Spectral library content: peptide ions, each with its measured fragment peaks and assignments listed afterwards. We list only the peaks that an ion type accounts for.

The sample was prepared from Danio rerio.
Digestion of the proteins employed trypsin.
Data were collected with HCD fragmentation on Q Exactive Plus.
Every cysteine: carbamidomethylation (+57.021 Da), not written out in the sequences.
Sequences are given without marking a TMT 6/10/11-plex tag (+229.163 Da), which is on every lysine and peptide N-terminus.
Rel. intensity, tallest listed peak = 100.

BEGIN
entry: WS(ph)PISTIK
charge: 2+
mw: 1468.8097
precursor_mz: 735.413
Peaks
159.092/2% (imm(W))
230.170/35% (intact tag)
376.276/23% (y1)
388.255/5% (a1)
416.249/11% (b1)
485.271/50% (b2-H3PO4)
489.360/8% (y2)
555.250/1% (a2)
572.398/1% (y3-H2O)
583.248/5% (b2)
590.407/6% (y3)
677.439/9% (y4)
686.423/80% (p-H3PO4++)
686.925/100% (p-H3PO4++ isotope)
726.405/3% (p-H2O++)
726.908/5% (p-H2O++ isotope)
790.524/2% (y5)
793.384/1% (b4)
869.564/2% (y6-H2O)
883.484/1% (b6-H3PO4)
887.576/32% (y6)
956.597/5% (y7-H3PO4)
996.571/1% (b7-H3PO4)
END
Match probability: 0.99

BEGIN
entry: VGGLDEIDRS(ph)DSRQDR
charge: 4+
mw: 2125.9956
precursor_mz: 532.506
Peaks
102.055/2% (imm(E))
112.087/4% (imm(R-NH3))
175.118/16% (y1)
230.170/7% (intact tag)
301.242/2% (a1)
322.165/3% (y5-H2O++)
322.658/2% (y5-NH3++)
329.236/3% (b1)
331.171/100% (y5++)
418.203/4% (y3)
443.280/10% (b3)
487.224/5% (internal-DSRQ)
508.010/29% (p-H3PO4++++)
508.261/26% (p-H3PO4++++ isotope)
528.369/2% (a4)
556.363/6% (b4)
627.335/2% (b10-H3PO4++)
671.390/12% (b5)
684.848/40% (b11-H3PO4++)
733.836/4% (b11++)
800.433/4% (b6)
1028.541/3% (b8)
END
Match probability: 0.95